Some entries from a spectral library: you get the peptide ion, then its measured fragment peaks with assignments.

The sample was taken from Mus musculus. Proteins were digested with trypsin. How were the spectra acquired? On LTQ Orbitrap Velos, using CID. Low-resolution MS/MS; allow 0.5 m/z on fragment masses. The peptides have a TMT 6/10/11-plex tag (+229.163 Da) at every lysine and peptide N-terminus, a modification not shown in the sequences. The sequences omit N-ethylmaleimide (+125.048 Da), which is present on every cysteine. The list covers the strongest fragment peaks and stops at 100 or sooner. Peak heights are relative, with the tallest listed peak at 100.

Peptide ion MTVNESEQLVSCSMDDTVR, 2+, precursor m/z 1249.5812
375.31 13 y(3)
418.38 4
462.34 14 b(2)
490.24 25 y(4)
491.25 3 y(4) M+1
517.33 4
533.29 6 a(3)
561.30 12 b(3)
631.50 4
675.40 17 b(4)
676.30 5 b(4) M+1
736.37 5 y(6)
776.38 10 a(5)
778.45 4
804.39 34 b(5)
805.38 8
823.39 13 y(7)
824.32 4 y(7) M+1
873.44 3 b(6)-H2O
891.43 14 b(6)
892.56 3 b(6) M+1
906.69 3
992.41 6 a(7)
1002.46 9 b(7)-H2O
1020.45 37 b(7)
1021.51 5 b(7) M+1
1037.52 6
1051.33 16 y(8)
1103.58 3
1120.39 14 y(9)-H2O
1121.47 6
1131.47 4 b(8)-NH3
1138.40 100 y(9)
1139.38 22 y(9) M+1
1140.43 9
1141.37 4
1147.53 3
1148.50 54 b(8)
1149.49 12 b(8) M+1
1150.54 5
1161.17 8
1169.99 19
1170.99 6
1217.63 5
1218.62 7
1219.47 8 y(10)-H2O
1220.33 3 y(10)-H2O M+1
1225.22 5
1226.25 4
1227.43 13
1228.27 7
1231.78 17
1232.64 3
1233.57 4 a(9)
1234.55 7
1237.48 20 y(10)
1238.45 4 y(10) M+1
1240.65 18 p-H2O^2+
1261.49 52 b(9)
1262.57 9 b(9) M+1
1332.61 4
1342.58 4 b(10)-H2O
1343.61 4
1350.48 29 y(11)
1351.52 8 y(11) M+1
1352.52 4
1359.88 5
1360.63 94 b(10)
1361.63 18 b(10) M+1
1362.69 10
1447.64 14 b(11)
1460.63 6 y(12)-H2O
1461.53 19 y(12)-NH3
1462.52 5 y(12)-NH3 M+1
1478.61 29 y(12)
1479.57 8 y(12) M+1
1589.40 3
1607.64 14 y(13)
1608.71 4 y(13) M+1
1657.67 10 b(12)-H2O
1675.79 6 b(12)
1676.64 5
1677.75 4
1694.64 56 y(14)
1695.63 8 y(14) M+1
1696.78 8
1762.79 5 b(13)
1805.64 6 y(15)-H2O
1823.72 11 y(15)
1824.66 3 y(15) M+1
1875.72 4 b(14)-H2O
1893.81 4 b(14)
1919.61 4
1920.64 7
1921.71 4
1937.60 35 y(16)
1938.54 11 y(16) M+1
1939.57 5
1990.68 3
1991.59 4
Assignment confidence: confident, 99%

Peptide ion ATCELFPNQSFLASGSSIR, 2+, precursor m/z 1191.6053
376.26 6
489.09 4
602.38 7 a(3)
606.28 5 y(6)
684.86 7
702.36 56
703.43 88
717.07 5
731.43 8
759.30 28 b(4)
760.38 8 b(4) M+1
790.26 6 y(8)
844.42 6 a(5)
872.38 39 b(5)
873.34 8 b(5) M+1
890.79 5
937.50 4 y(9)
991.46 11 a(6)
992.47 7
1001.48 8 b(6)-H2O
1002.64 5 b(6)-H2O M+1
1018.63 7
1019.43 70 b(6)
1020.46 15 b(6) M+1
1024.55 6 y(10)
1042.26 6
1050.85 5
1053.53 4
1059.71 5
1070.82 5
1078.27 4
1097.70 5
1110.83 5
1113.31 6
1114.43 10
1115.39 20
1116.42 8
1120.34 6
1121.45 5
1122.18 4
1124.75 7
1129.68 5
1134.38 9
1143.54 8
1148.68 8
1149.54 59
1150.46 9
1151.62 7
1154.65 7
1159.30 9
1161.65 5
1167.49 22
1169.52 14
1171.77 5
1173.23 9
1174.31 13
1175.59 26
1176.28 5
1180.67 4
1182.99 9
1211.23 8
1232.91 5
1255.64 9
1266.44 7
1267.50 11
1268.60 12
1281.86 5
1284.01 4
1322.78 5
1334.33 6
1345.68 6 y(13)-H2O
1346.65 9 y(13)-NH3
1363.67 100 y(13)
1364.62 24 y(13) M+1
1365.82 9
1373.20 4
1376.64 6
1385.19 5
1391.55 5
1408.02 5
1434.20 4
1445.68 9 b(10)
1456.92 6
1459.35 6
1465.05 7
1467.37 6
1493.41 13
1510.73 43 y(14)
1511.77 11 y(14) M+1
1512.72 10
1513.96 6
1574.63 4 b(11)-H2O
1606.90 7
1623.76 17 y(15)
1624.86 5 y(15) M+1
1681.00 6
1705.73 7 b(12)
1778.92 5
1779.81 10
1780.87 9
Assignment confidence: confident, 99%

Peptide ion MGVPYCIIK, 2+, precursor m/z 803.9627
230.18 2
248.15 1
333.19 3 a(1)
361.21 7 b(1)
376.26 8 y(1)
390.31 2
417.31 1
418.25 23 b(2)
419.17 2 b(2) M+1
489.33 30 y(2) or a(3)
490.28 3
516.35 1
517.32 42 b(3)
518.29 4 b(3) M+1
602.45 4 y(3)
724.46 2
744.38 1
777.43 3 b(5)
794.97 2
830.51 5 y(4)
932.75 2
933.48 1
993.57 3 y(5)
997.59 1
1005.39 4 b(6)
1025.31 2
1082.42 6
1083.11 10
1089.61 1
1090.55 100 y(6)
1091.51 21 y(6) M+1
1092.55 7
1118.49 6 b(7)
1189.65 3 y(7)
1231.56 8 b(8)
1232.58 2 b(8) M+1
1246.63 11 y(8)
1247.61 3 y(8) M+1
1248.65 1
1249.58 1
1377.64 4
1448.70 4
1449.69 8
1450.69 6
1451.68 8
1452.70 7
1453.72 2
Assignment confidence: confident, 99%